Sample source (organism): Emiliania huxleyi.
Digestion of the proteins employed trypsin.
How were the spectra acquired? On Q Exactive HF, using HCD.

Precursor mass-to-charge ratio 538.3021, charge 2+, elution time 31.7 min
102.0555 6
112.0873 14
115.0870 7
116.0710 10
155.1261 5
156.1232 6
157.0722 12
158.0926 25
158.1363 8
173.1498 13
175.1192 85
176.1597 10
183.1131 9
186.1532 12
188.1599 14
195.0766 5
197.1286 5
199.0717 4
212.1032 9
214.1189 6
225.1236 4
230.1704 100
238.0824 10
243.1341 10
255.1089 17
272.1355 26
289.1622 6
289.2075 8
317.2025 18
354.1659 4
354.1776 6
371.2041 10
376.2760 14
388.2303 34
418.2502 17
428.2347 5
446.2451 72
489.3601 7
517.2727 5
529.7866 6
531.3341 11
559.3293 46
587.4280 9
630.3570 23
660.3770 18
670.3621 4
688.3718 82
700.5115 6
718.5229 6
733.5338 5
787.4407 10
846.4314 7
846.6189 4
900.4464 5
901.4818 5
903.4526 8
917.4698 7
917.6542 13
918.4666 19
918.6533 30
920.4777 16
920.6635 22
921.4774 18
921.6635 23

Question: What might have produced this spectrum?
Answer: [TMT6plex]-SELEVNR (very strong)

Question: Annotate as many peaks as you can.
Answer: 175.1192 [y1]; 289.1622 [y2]; 388.2303 [y3]; 517.2727 [y4]; 630.3570 [y5]; 317.2025 [b1]; 446.2451 [b2]; 559.3293 [b3]; 688.3718 [b4]; 787.4407 [b5]; 901.4818 [b6]; 158.0926 [y1-17]; 272.1355 [y2-17]; 371.2041 [y3-17]; 428.2347 [b2-18]; 670.3621 [b4-18]; 289.2075 [a1]; 418.2502 [a2]; 531.3341 [a3]; 660.3770 [a4]; 529.7866 [precursor-17(2+)]; 214.1189 [internal VN]; 225.1236 [internal EL-18]; 243.1341 [internal EL]; 102.0555 [E immonium]; 112.0873 [R-17 immonium]; 230.1704 [intact tag]